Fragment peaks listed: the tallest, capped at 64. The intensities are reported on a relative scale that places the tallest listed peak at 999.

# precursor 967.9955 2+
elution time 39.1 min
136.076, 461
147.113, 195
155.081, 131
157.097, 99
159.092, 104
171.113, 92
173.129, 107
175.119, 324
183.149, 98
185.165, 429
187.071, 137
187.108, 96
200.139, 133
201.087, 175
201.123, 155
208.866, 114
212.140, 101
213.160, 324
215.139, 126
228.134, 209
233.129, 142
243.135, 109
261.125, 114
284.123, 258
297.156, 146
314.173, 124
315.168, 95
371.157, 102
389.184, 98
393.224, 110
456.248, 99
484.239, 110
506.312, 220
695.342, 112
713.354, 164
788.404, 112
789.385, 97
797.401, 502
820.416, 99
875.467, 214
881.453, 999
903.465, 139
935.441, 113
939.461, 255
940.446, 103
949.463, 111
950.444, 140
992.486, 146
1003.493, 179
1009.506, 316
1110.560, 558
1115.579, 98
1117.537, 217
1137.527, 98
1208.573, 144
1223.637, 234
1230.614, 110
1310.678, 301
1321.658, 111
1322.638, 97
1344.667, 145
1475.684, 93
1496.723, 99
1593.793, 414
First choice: VIEPGESLTQPYDIAFR
Estimated confidence: 0.99
Monoisotopic mass: 1933.9785 Da; Mass error: -1.1 ppm; Bond coverage: 10 of 16
Peak labels: [(136.076, "immonium Y"), (155.081, "internal-PG"), (173.129, "internal-SL-CO"), (175.119, "y1"), (185.165, "a2"), (187.071, "internal-GE"), (201.123, "internal-SL"), (213.160, "b2"), (215.139, "internal-LT"), (233.129, "internal-PY-CO"), (243.135, "internal-IE"), (261.125, "internal-PY"), (284.123, "internal-EPG"), (371.157, "internal-PGES"), (389.184, "internal-QPY"), (393.224, "y3"), (484.239, "internal-PGESL"), (506.312, "y4"), (797.401, "y14++"), (881.453, "y7"), (992.486, "y8-NH3"), (1009.506, "y8"), (1110.560, "y9"), (1223.637, "y10"), (1310.678, "y11"), (1593.793, "y14")]

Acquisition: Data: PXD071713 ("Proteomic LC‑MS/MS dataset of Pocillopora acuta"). The sample under study is from Pocillopora acuta. The sample: material: whole larvae (pool of 10); time: stage 4 settler. Proteolysis: trypsin. Tandem mass spectra were obtained on Q Exactive HF by means of HCD fragmentation.